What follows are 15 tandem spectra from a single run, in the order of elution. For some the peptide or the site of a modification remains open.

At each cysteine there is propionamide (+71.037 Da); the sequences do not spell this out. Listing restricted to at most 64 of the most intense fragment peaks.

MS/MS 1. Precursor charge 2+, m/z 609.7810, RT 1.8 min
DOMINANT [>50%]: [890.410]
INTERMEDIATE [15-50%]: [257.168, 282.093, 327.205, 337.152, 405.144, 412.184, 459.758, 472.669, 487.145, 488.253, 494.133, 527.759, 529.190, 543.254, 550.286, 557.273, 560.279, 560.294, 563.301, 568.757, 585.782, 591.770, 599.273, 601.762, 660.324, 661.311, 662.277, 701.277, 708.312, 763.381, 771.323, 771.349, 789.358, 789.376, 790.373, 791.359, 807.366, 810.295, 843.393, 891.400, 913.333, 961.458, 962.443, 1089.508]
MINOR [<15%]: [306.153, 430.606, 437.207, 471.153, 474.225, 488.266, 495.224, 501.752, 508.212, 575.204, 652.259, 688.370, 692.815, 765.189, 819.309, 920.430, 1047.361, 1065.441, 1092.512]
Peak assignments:
- 660.324: y6
- 789.358: y7 +E
- 890.410: y8 +T
- 961.458: y9 +A
- 1089.508: y11 +GA
- 327.205: y3-H2O
- 771.349: y7-H2O
- 412.184: b5-H2O
ID: EGAATEEEGTPK - 85%
From protein: Brain acid soluble protein 1 (BASP1, P80723)
Taxon: Homo sapiens
Order taken from the database: G2-A3, E7-K12

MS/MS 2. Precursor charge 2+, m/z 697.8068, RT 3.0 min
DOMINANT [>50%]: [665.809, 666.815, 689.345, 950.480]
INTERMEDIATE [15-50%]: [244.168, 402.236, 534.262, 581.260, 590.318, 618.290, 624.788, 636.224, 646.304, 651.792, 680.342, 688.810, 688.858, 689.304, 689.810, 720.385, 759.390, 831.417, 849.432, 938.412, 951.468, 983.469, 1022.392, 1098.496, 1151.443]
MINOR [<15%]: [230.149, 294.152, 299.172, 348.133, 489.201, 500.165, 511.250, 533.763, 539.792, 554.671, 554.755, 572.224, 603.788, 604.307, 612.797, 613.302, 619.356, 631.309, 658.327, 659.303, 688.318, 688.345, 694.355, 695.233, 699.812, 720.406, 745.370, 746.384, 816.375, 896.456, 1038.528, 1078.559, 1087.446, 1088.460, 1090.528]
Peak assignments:
- 244.168: y2 +PK
- 646.304: y6
- 759.390: y7 +L
- 896.456: y8 +H
- 983.469: y9 +S
- 1098.496: y10 +D
- 618.290: y11++ +H
- 636.224: b5
- 1022.392: b9
- 1151.443: b10 +E
- 688.810: precursor-H2O++
- 689.304: precursor-NH3++
- 689.810: precursor-NH3++ isotope
ID: [Formyl]-MHDSHLGSEEPK - 75%

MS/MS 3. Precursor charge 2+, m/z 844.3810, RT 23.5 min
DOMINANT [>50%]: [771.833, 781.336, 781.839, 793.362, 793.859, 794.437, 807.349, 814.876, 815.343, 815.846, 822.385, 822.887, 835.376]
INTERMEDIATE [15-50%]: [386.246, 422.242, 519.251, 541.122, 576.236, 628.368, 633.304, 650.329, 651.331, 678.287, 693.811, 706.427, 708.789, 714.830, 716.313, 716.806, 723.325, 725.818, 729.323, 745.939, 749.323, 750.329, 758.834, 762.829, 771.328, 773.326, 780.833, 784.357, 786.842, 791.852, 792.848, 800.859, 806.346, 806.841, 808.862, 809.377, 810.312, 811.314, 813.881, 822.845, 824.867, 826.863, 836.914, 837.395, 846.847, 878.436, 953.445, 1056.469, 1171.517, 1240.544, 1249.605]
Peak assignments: none made
ID: unknown

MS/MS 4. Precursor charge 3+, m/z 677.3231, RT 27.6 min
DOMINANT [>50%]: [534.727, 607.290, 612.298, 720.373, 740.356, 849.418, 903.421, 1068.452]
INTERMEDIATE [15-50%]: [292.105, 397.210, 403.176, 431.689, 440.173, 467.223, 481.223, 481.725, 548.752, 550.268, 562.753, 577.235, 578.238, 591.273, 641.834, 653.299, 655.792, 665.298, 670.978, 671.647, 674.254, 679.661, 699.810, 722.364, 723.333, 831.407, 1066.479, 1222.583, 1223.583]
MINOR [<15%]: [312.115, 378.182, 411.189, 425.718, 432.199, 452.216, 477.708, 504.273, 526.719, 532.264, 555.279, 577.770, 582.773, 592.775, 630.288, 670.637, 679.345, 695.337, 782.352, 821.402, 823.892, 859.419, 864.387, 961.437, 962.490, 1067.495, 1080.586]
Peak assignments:
- 378.182: y3 +CGK
- 550.268: y5 +TA
- 607.290: y6 +G
- 720.373: y7 +L
- 849.418: y8 +E
- 962.490: y9 +I
- 532.264: b5
- 695.337: b6 +Y
- 782.352: b7 +S
- 477.708: b9++ +GN[Deamidated]
- 1068.452: b10 +N
- 534.727: b10++
- 591.273: b11++ +I
- 655.792: b12++ +E
- 831.407: y8-H2O
- 411.189: b8-H2O++
- 504.273: a5
- 671.647: precursor-NH3+++
ID: TGVHHYSGN[Deamidated]NIELGTACGK - 80%; TGVHHYSGNN[Deamidated]IELGTACGK - 15%
From protein: Large ribosomal subunit protein eL30 (RPL30, P62888)
Taxon: Homo sapiens

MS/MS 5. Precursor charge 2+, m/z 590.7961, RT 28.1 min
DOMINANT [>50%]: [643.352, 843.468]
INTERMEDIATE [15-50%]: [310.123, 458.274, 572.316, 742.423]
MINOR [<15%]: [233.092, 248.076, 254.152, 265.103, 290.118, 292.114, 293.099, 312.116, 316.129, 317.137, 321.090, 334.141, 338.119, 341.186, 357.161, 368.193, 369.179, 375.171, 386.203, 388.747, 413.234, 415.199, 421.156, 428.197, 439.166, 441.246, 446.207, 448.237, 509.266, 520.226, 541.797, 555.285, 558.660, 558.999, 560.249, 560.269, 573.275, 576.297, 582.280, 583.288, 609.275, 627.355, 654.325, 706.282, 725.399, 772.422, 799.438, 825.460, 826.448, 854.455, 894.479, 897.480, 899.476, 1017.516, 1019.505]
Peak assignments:
- 458.274: y4
- 572.316: y5 +N
- 643.352: y6 +A
- 742.423: y7 +V
- 843.468: y8 +T
- 1017.516: y9 +C
- 509.266: y9++
- 338.119: b2 +YC
- 439.166: b3 +T
- 609.275: b5 +VA
- 441.246: y4-NH3
- 555.285: y5-NH3
- 725.399: y7-NH3
- 825.460: y8-H2O
- 826.448: y8-NH3
- 413.234: y8-H2O++
- 421.156: b3-H2O
- 520.226: b4-H2O
- 706.282: b6-NH3
- 310.123: a2
- 582.280: precursor-NH3++
- 357.161: int. CTV-H2O
- 375.171: int. CTV
- 386.203: int. TVAN
- 446.207: int. CTVA
ID: YCTVANPVSR - 99%
From protein: Major vault protein (MVP, Q14764)
Taxon: Homo sapiens
Order taken from the database: P7-R10

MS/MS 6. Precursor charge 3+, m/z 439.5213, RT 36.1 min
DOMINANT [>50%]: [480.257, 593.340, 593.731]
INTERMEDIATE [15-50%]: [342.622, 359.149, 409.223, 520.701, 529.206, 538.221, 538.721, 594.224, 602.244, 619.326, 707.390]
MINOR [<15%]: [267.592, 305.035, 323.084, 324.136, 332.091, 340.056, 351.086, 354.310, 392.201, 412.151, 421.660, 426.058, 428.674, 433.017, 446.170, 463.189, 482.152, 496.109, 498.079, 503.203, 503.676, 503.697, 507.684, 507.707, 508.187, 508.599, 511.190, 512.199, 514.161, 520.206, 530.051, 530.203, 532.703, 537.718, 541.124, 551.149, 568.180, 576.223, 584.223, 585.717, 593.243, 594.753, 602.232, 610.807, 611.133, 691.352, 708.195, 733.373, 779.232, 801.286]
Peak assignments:
- 409.223: y3 +AYR
- 480.257: y4 +A
- 593.340: y5 +L
- 707.390: y6 +N
- 537.718: y9++ +AE[Cation:Fe]N
- 602.232: y10++ +E
- 529.206: y9-NH3++
- 593.731: y10-NH3++
ID: LEAENNLAAYR and an iron(III) ion in place of three protons (+52.911 Da), position not fixed by the fragments - 90%
From protein: Glial fibrillary acidic protein (GFAP, P14136)
Taxon: Homo sapiens

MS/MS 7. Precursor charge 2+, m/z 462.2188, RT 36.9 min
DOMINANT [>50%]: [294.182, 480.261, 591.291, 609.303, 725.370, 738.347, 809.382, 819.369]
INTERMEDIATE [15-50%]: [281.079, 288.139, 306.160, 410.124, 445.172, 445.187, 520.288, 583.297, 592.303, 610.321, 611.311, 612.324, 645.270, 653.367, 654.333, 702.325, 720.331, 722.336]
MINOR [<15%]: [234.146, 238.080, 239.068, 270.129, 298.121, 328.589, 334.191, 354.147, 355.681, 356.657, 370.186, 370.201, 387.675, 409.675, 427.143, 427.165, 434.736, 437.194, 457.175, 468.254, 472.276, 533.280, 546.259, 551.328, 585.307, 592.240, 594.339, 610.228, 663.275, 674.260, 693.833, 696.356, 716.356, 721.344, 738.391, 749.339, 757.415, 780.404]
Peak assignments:
- 294.182: y2 +FK
- 480.261: y3 +W
- 609.303: y4 +E
- 738.347: y5 +E
- 809.382: y6 +A
- 591.291: y4-H2O
- 720.331: y5-H2O
- 427.143: b4-NH3
- 445.172: int. EEW
- 592.240: int. EEWF
ID: NAEEWFK - 99%
From protein: Neurofilament light polypeptide (NEFL, P07196)
Taxon: Homo sapiens
Order taken from the database: F6-K7

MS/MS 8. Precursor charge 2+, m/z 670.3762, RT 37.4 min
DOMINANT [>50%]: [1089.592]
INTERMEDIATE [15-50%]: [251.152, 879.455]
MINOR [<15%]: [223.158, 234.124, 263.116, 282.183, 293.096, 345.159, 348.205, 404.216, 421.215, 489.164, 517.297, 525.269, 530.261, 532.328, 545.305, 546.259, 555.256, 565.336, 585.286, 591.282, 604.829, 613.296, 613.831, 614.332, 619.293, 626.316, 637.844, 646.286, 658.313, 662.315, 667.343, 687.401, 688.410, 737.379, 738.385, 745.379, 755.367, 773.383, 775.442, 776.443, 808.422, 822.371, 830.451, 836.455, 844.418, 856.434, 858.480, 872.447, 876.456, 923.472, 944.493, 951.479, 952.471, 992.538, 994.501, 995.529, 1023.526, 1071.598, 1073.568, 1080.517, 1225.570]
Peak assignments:
- 565.336: y5
- 808.422: y7 +NE
- 879.455: y8 +A
- 992.538: y9 +L
- 1089.592: y10 +P
- 545.305: y10++
- 613.831: y11++ +H
- 251.152: b2 +LH
- 348.205: b3 +P
- 532.328: b5 +LA
- 876.456: b8 +NET
- 1023.526: b9 +F
- 1071.598: y10-H2O
- 604.829: y11-H2O++
- 223.158: a2
- 995.529: a9
- 282.183: int. PLA
- 525.269: int. PLANE
- 626.316: int. PLANET
- 614.332: y11++ isotope
ID: LHPLANETFVAK - 99%
From protein: Four and a half LIM domains protein 1 (FHL1, Q13642)
Taxon: Homo sapiens
Order taken from the database: N6-E7, V10-K12

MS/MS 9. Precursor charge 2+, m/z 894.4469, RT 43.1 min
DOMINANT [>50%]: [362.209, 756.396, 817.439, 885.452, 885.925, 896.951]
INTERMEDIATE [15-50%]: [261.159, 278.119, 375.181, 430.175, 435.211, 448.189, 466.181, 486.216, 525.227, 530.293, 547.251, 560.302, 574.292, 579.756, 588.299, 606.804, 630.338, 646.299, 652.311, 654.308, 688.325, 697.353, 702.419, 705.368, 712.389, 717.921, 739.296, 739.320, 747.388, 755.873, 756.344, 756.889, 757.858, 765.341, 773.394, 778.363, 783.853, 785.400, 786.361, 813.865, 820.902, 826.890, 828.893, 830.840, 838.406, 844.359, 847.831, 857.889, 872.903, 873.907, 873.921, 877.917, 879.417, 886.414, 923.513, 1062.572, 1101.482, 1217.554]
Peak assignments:
- 261.159: y2 +NK
- 362.209: y3 +T
- 702.419: y6 +NLL
- 817.439: y7 +N[Deamidated]
- 705.368: y12++
- 278.119: b2 +NY
- 747.388: y13-NH3++
- 828.893: y14-NH3++
- 448.189: b4-H2O
- 547.251: b5-H2O
- 755.873: b13-NH3++
- 885.452: precursor-H2O++
- 885.925: precursor-NH3++
ID: NYTSVYDKN[Deamidated]NLLTNK - 50%

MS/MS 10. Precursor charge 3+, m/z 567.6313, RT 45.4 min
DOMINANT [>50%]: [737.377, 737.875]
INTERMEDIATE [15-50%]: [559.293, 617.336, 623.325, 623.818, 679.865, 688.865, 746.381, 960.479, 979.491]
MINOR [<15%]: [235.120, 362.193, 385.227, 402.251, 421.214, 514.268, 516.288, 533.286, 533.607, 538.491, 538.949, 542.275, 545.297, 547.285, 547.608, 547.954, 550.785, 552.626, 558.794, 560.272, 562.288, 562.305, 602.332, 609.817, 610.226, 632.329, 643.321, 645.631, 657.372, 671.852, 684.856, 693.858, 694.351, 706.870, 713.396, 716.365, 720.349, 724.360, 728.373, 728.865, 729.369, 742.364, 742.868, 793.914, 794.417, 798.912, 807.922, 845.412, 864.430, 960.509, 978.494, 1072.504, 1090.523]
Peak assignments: none made
ID: no confident match

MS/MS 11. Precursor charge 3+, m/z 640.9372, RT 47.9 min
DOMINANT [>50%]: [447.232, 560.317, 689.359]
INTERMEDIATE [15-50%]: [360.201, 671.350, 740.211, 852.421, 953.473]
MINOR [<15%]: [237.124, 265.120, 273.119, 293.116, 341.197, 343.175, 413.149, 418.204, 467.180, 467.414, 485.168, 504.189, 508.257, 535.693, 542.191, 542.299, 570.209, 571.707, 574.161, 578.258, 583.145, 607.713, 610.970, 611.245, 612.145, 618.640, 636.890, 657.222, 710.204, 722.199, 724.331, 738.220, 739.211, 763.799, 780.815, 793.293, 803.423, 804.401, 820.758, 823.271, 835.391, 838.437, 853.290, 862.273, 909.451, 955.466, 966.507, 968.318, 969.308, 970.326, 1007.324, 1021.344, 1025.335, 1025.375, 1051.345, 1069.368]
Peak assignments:
- 360.201: y4
- 447.232: y5 +S
- 560.317: y6 +L
- 689.359: y7 +E
- 852.421: y8 +Y
- 953.473: y9 +T
- 612.145: b6
- 740.211: b7 +Q
- 853.290: b8 +I
- 968.318: b9 +D
- 1069.368: b10 +T
- 343.175: y4-NH3
- 671.350: y7-H2O
- 835.391: y8-NH3
- 418.204: y8-NH3++
- 722.199: b7-H2O
- 237.124: int. TY-CO
- 265.120: int. TY
- 273.119: int. SGGA
- 293.116: int. YE
ID: IEGSGDQIDTYELSGGAR and an iron(III) ion in place of three protons (+52.911 Da), position not fixed by the fragments - 90%
From protein: Dynamin-1 (DNM1, Q05193)
Taxon: Homo sapiens

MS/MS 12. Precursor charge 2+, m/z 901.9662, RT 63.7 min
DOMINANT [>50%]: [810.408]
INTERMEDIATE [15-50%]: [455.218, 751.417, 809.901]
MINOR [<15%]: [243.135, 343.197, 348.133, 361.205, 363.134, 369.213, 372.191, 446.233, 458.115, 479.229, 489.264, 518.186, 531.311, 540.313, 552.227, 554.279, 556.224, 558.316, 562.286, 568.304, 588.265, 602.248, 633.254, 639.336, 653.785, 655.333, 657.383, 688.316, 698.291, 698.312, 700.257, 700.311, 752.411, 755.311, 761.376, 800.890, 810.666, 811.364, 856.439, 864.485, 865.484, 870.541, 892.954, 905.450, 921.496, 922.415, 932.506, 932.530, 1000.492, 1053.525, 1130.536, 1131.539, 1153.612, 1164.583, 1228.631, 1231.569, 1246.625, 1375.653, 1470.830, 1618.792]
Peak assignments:
- 361.205: y3 +DVK
- 489.264: y4 +Q
- 864.485: y7 +IYV
- 921.496: y8 +G
- 1164.583: y10 +NE
- 761.376: y13++ +LDE
- 1618.792: y14 +P
- 809.901: y14++
- 639.336: b6
- 343.197: y3-H2O
- 800.890: y14-H2O++
- 922.415: b9-NH3
- 892.954: precursor-H2O++
ID: AIPLDENEGIYVQDVK - 85%
From protein: Major vault protein (MVP, Q14764)
Taxon: Homo sapiens
Order taken from the database: A1-I2, L4-E6, N7-E8, I10-V12, D14-K16

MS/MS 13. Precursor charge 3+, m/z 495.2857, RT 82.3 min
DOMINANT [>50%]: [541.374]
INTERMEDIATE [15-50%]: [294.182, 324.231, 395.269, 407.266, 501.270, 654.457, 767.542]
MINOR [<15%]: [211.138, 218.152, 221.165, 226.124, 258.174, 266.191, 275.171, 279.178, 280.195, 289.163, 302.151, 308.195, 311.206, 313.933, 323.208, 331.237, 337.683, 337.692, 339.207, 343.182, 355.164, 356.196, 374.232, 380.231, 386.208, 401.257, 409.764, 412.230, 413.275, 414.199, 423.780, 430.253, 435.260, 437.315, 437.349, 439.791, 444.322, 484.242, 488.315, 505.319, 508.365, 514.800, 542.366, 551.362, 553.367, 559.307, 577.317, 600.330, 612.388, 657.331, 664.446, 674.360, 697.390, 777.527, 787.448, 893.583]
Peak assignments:
- 275.171: y2 +QK
- 501.270: y4 +PE
- 600.330: y5 +V
- 697.390: y6 +P
- 577.317: b5
- 289.163: b5++
- 674.360: b6 +P
- 337.683: b6++
- 787.448: b7 +I
- 386.208: y3-H2O
- 484.242: y4-NH3
- 559.307: b5-H2O
- 657.331: b6-NH3
ID: FGFKPPIPVPEQK - 99%
From protein: Glucose 1,6-bisphosphate synthase (PGM2L1, Q6PCE3)
Taxon: Homo sapiens
Order taken from the database: F1-P5, P10-E11, Q12-K13

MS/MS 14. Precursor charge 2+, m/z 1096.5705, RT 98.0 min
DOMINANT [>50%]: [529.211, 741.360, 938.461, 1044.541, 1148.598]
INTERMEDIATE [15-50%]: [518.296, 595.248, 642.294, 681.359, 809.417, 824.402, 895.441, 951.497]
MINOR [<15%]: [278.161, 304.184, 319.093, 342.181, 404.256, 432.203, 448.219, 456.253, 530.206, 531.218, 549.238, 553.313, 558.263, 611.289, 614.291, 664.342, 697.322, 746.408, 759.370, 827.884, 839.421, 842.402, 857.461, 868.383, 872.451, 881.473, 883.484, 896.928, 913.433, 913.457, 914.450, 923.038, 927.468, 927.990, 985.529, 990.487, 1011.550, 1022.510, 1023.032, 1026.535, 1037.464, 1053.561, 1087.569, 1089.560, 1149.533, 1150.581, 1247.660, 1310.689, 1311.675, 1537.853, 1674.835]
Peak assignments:
- 304.184: y3 +TAL
- 1044.541: y9
- 1674.835: y14
- 518.296: b4
- 681.359: b5 +Y
- 809.417: b6 +Q
- 938.461: b7 +E
- 1148.598: b9 +PI
- 1026.535: y9-H2O
- 1087.569: precursor-H2O++
- 611.289: int. PIPCE
- 642.294: int. PCEQL
- 741.360: int. PCEQLV
ID: YLLQYQEPIPCEQLVTAL - 90%
From protein: Proteasome subunit alpha type-4 (PSMA4, P25789)
Taxon: Homo sapiens
Order taken from the database: Y1-Q4, P8-I9, P10-V15, T16-L18

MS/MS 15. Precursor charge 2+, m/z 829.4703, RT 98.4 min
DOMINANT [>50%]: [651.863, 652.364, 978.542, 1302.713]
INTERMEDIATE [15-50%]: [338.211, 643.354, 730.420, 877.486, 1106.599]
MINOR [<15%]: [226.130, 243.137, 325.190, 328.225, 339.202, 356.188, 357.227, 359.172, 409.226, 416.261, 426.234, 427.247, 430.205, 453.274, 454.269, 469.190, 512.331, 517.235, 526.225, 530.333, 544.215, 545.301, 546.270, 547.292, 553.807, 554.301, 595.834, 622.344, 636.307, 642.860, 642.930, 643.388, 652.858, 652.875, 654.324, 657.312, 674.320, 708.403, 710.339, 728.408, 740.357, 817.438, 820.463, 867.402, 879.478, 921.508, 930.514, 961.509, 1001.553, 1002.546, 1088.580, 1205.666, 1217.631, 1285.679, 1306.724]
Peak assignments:
- 416.261: y3 +QIR
- 643.388: y5 +NL
- 730.420: y6 +S
- 877.486: y7 +F
- 978.542: y8 +T
- 1106.599: y9 +Q
- 553.807: y9++
- 1205.666: y10 +V
- 1302.713: y11 +P
- 651.863: y11++
- 708.403: y12++ +I
- 243.137: b2 +[Formyl]-IT
- 453.274: b4 +IP
- 961.509: y8-NH3
- 1088.580: y9-H2O
- 1285.679: y11-NH3
- 642.860: y11-H2O++
- 643.354: y11-NH3++
- 338.211: b3-H2O
- 328.225: a3
- 820.463: precursor-H2O++
- 325.190: int. PVQ
- 426.234: int. PVQT
- 652.364: y11++ isotope
ID: [Formyl]-ITIPVQTFSNLQIR - 80%; IT[Formyl]IPVQTFSNLQIR - 5%
From protein: Glial fibrillary acidic protein (GFAP, P14136)
Taxon: Homo sapiens

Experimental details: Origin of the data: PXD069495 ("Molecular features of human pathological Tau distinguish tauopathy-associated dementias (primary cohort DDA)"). Taxon: Homo sapiens. Recorded for this sample: material: cerebral cortex; clinical group: Alzheimer disease; extract: sarkosyl-insoluble fraction. The digest was prepared with trypsin. The peptides were measured on timsTOF Pro.